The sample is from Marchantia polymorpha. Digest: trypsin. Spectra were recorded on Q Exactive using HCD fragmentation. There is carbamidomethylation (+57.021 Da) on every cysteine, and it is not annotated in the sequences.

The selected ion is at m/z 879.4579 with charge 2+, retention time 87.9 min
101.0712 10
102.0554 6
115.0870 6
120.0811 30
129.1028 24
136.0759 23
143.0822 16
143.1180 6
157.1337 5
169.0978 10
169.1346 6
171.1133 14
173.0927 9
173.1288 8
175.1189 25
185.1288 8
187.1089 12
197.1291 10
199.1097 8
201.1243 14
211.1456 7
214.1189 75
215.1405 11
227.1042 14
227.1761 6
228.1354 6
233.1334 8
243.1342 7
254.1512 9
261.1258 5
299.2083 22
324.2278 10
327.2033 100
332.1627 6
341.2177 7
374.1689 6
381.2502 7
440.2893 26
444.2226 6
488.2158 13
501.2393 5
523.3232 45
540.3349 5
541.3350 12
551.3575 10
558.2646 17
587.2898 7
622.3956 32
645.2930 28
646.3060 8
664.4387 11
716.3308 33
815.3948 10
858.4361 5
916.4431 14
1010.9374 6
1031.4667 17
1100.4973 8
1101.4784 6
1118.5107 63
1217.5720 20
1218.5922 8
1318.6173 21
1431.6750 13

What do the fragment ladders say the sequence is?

With a charge of 2+, the precursor at m/z 879.4579 amounts to 1756.901 Da as a neutral molecule.

y series, C-terminal residue first, counted from water plus a proton (19.018):
y1 175.1189: +156.1011 = R
y? 444.2226: +269.1037 = an unassigned stretch
y? 501.2393: +57.0167 = G
y? 558.2646: +57.0253 = G
y? 645.2930: +87.0284 = S
y? 716.3308: +71.0378 = A
y? 815.3948: +99.0640 = V
y? 916.4431: +101.0483 = T
y? 1031.4667: +115.0236 = D
y? 1118.5107: +87.0440 = S
y? 1217.5720: +99.0613 = V
y? 1318.6173: +101.0453 = T
Beyond the last y ion, up to the whole peptide (MH+): 439.29 = an unassigned stretch

From the N-terminus, the b series, with one proton (1.007) as its origin:
b? 143.0822: +142.0749 = perhaps A + A
b? 214.1189: +71.0367 = A
b? 327.2033: +113.0844 = L/I
b? 440.2893: +113.0860 = L/I
b? 541.3350: +101.0457 = T

Putting the steps together: {142.0749}ALLTVSDTVASGG{269.1037}R. This is not a full sequence. Mass does not tell L from I, so L stands for either.

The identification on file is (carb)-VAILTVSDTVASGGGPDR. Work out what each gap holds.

142.0749 = (carb)-V (calculated 142.074)
269.1037 = GPD (calculated 269.101)
Its calculated mass is 1756.896 Da, and the precursor gives 1756.901.

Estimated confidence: probable, 90%
Marked peaks: 175.1189 [y1+]; 444.2226 [y4+]; 501.2393 [y5+]; 558.2646 [y6+]; 645.2930 [y7+]; 716.3308 [y8+]; 815.3948 [y9+]; 916.4431 [y10+]; 1031.4667 [y11+]; 1118.5107 [y12+]; 1217.5720 [y13+]; 1318.6173 [y14+]; 143.0822 [b1+]; 214.1189 [b2+]; 327.2033 [b3+]; 440.2893 [b4+]; 541.3350 [b5+]; 1100.4973 [y12-H2O+]; 1101.4784 [y12-NH3+]; 523.3232 [b5-H2O+]; 622.3956 [b6-H2O+]; 115.0870 [a1+]; 299.2083 [a3+]; 143.1180 [internal-VA-CO]; 157.1337 [internal-AI-CO]; 169.0978 [internal-VS-H2O]; 171.1133 [internal-VA]; 173.1288 [internal-TV-CO]; 185.1288 [internal-AI]; 187.1089 [internal-VS]; 197.1291 [internal-LT-H2O]; 201.1243 [internal-TV]; 215.1405 [internal-LT]; 227.1761 [internal-IL]